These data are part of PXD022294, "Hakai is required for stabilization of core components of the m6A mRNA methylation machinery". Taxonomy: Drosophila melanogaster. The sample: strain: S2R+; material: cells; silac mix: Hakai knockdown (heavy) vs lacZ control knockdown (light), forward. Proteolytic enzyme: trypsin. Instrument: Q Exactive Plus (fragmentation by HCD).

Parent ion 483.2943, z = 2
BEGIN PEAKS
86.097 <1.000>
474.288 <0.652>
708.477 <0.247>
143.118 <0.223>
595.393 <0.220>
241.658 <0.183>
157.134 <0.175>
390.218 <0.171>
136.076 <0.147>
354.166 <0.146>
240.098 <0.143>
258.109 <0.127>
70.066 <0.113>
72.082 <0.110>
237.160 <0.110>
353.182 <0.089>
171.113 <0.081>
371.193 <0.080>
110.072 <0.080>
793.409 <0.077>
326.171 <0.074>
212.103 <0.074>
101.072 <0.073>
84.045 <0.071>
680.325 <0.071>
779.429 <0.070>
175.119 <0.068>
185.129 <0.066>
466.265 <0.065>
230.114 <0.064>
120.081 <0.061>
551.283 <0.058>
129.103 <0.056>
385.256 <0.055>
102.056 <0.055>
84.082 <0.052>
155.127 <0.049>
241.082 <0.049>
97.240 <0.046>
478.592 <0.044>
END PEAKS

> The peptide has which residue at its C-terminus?
Arginine (R)

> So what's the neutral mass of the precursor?
Applying (m/z − 1.00728) × 2 yields 964.574 Da.

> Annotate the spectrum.
y1 +R at 175.119; y3 +PL at 385.256; y4^2+ +P at 241.658; y5 +L at 595.393; y6 +I at 708.477; b2 +QE at 258.109; b3 +I at 371.193; b2-18 at 240.098; b2-17 at 241.082; b3-18 at 353.182; b3-17 at 354.166; b4-18 at 466.265; a1 at 101.072; a2 at 230.114; p-18^2+ at 474.288; imm(P) at 70.066; imm(E-18) at 84.045; imm(L/I) at 86.097; imm(E) at 102.056

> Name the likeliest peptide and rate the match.
QEILPPLR, very strong